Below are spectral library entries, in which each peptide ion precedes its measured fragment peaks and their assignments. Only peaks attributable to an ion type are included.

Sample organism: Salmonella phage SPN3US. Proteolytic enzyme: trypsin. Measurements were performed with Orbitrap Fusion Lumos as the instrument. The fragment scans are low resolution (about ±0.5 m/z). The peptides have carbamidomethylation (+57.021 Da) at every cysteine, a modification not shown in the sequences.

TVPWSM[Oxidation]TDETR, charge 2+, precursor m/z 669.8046
-----
173.13 [372] "a2"
175.19 [203] "y1"
183.23 [97] "b2-18"
201.09 [268] "b2"
259.15 [72] "y2-17"
270.19 [79] "a3"
276.20 [119] "y2"
521.44 [78] "y8(2+)"
569.78 [1000] "y9(2+)"
571.14 [125] "b5"
621.41 [112] "y5"
660.65 [194] "prec-18(2+)"
768.52 [80] "y6"
855.34 [548] "y7"
1041.48 [129] "y8"
1138.55 [192] "y9"
-----
Assignment confidence: confident, 99%

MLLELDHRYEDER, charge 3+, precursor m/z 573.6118
-----
104.07 [182] "imm M"
110.15 [36] "imm H"
136.10 [34] "imm Y"
157.12 [26] "y1-18"
175.14 [185] "y1"
217.17 [913] "a2"
227.16 [42] "b2-18"
245.12 [265] "b2"
286.19 [35] "y2-18"
304.13 [1000] "y2"
419.18 [32] "y3"
502.85 [807] "y7(2+)"
560.29 [75] "y8(2+)"
586.25 [30] "b9(2+)"
616.87 [213] "y9(2+)"
681.40 [302] "y10(2+)"
711.28 [60] "y5"
729.03 [162] "y11-18(2+)"
737.94 [854] "y11(2+)"
794.45 [269] "y12(2+)"
1171.39 [150] "b9"
1172.41 [59] "b9 13C"
-----
Assignment confidence: confident, 99%

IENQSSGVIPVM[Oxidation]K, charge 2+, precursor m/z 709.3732
-----
129.17 [160] "y1-18"
147.13 [89] "y1"
215.16 [175] "a2"
226.16 [96] "b2-17"
243.18 [343] "b2"
294.19 [266] "y2"
329.19 [82] "a3"
357.13 [86] "b3"
393.32 [180] "y3"
485.30 [74] "b4"
490.27 [1000] "y4"
603.45 [150] "y5"
700.27 [100] "prec-18(2+)"
759.51 [79] "y7"
846.54 [105] "y8"
933.49 [142] "y9"
-----
Assignment confidence: confident, 99%

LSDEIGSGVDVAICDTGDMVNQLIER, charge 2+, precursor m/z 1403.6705
-----
175.14 [743] "y1"
201.21 [222] "b2"
298.19 [244] "b3-18"
304.16 [591] "y2"
316.21 [315] "b3"
399.15 [281] "y3-18"
417.19 [764] "y3"
427.08 [324] "b4-18"
445.13 [1000] "b4"
530.32 [876] "y4"
558.23 [335] "b5"
597.28 [245] "b6-18"
658.31 [368] "y5"
741.29 [302] "b8-18"
759.37 [249] "b8"
772.27 [722] "y6"
858.41 [254] "b9"
871.39 [352] "y7"
973.35 [285] "b10"
1002.45 [810] "y8"
1117.51 [285] "y9"
1174.37 [400] "y10"
1275.59 [597] "y11"
1550.54 [246] "y13"
-----
Assignment confidence: confident, 99%